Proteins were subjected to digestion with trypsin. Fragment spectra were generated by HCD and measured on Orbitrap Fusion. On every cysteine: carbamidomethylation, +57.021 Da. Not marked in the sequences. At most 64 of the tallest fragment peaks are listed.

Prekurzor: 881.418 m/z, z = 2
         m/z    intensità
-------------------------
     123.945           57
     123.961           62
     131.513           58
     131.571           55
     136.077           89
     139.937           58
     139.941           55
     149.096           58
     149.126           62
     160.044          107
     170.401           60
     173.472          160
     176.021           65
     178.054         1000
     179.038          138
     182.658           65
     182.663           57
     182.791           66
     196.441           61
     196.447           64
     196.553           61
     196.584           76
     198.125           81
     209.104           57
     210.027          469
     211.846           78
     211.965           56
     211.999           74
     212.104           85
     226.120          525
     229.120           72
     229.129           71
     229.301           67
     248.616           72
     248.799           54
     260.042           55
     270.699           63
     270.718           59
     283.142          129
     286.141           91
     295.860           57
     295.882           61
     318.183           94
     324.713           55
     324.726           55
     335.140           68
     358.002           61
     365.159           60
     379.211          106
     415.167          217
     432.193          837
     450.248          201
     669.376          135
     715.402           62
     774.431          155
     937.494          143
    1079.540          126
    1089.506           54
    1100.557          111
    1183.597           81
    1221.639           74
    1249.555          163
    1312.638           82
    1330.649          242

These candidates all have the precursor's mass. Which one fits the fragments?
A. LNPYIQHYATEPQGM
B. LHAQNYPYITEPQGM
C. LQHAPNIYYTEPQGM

Option C. Totals of matched b and y ions: 4 for A, 5 for B and 8 for C.

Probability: 99%
Fragment ions: 136.077 is immonium Y | 283.142 is int. APN | 335.140 is y_3 | 379.211 is b_3 | 415.167 is y_4-NH3 | 432.193 is y_4 | 450.248 is b_4 | 774.431 is b_7 | 937.494 is b_8 | 1100.557 is b_9 | 1183.597 is b_10-H2O | 1312.638 is b_11-H2O | 1330.649 is b_11